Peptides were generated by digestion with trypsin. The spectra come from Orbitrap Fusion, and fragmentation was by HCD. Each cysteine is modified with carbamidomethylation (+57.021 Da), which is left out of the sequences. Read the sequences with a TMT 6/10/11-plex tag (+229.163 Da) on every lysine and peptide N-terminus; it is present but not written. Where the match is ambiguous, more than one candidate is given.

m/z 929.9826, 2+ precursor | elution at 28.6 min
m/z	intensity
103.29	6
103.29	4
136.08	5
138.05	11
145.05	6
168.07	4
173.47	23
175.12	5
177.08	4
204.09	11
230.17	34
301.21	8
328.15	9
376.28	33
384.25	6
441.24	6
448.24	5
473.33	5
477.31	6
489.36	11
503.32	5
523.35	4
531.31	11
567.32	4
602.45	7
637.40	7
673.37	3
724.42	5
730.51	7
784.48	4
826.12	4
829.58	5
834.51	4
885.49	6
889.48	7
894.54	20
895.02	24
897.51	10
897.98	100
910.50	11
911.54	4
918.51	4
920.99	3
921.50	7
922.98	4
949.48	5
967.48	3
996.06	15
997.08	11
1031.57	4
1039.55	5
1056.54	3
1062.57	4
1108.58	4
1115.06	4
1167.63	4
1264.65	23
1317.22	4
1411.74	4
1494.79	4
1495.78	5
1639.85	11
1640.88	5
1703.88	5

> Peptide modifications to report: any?
The answer is yes: oxidation on M2.

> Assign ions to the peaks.
376.28 = y1 +K, 523.35 = y2 +F, 637.40 = y3 +N, 724.42 = y4 +S, 910.50 = y5 +W, 1039.55 = y6 +E, 1264.65 = y8 +PQ, 1411.74 = y9 +F, 301.21 = b1 +A, 448.24 = b2 +M[Oxidation], 949.48 = b6, 384.25 = b2-64, 567.32 = a3, 897.98 = p-64^2+, 920.99 = p-18^2+, 230.17 = intact tag, 921.50 = p-18^2+ iso1

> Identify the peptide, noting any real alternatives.
AM[Oxidation]FPQEWSNFK, 99%

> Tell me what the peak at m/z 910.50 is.
m/z: 910.50 | Ion: y5 | Description: the last 5 residues (WSNFK), charge 1+

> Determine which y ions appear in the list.
y1, y2, y3, y4, y5, y6, y8 and y9.

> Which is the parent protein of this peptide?
1,3-beta-glucan synthase (CHLRE_13g574900v5, A0A2K3CZX6), residues 2665 to 2675.

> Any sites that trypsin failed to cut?
No, none.